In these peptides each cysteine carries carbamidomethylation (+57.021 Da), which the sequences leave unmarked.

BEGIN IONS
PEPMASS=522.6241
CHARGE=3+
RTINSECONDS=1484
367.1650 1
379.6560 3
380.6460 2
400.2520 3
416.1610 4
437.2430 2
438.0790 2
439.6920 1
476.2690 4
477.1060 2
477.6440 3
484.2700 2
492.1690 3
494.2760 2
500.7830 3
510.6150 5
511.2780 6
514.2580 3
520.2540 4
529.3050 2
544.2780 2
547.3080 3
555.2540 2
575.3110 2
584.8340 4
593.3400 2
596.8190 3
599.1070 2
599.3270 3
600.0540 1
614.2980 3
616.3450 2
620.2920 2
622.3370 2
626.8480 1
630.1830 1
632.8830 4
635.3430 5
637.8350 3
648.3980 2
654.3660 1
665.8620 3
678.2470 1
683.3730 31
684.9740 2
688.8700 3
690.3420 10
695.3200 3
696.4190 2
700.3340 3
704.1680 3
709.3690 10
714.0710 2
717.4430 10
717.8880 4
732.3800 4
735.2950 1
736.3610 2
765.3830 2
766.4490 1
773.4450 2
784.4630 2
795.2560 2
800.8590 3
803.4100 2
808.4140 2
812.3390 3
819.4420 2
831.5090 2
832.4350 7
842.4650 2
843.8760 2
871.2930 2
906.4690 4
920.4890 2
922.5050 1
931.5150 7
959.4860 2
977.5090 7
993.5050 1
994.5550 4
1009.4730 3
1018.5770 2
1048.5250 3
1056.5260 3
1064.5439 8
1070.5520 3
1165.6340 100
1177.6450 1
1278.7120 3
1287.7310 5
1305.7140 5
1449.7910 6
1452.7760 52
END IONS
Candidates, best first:
1. LSTVPHVDAVASKLQ[Deamidated], probability 0.98
PTMs: deamidation on Q15 | Molecular formula: C69H116N18O23 | Monoisotopic mass: 1564.8461 Da | Error: +2.8 ppm | Bonds covered: 9 of 14 | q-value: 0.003
Fragment ions:
ion	m/z
y4	476.2690
y5	547.3080
y8	832.4350
y9	931.5150
y11	1165.6340
y13^2	683.3730
y14	1452.7760
b6	635.3430
b9	920.4890
b13	1305.7140
y5-H2O	529.3050
y14-H2O^2	717.8880
b13-H2O	1287.7310
internal PHVDA	520.2540

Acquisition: The specimen is from Phytophthora nicotianae. Sample details: material: zoospore flagella membrane fraction; time: zoospore stage; medium: V8 liquid medium, then 2% water agar for 7 days, zoospores released in water; extract: membrane-enriched (Mem-PER), SDS-PAGE gel band in-gel tryptic digest. enzyme=trypsin. Recorded on timsTOF Pro.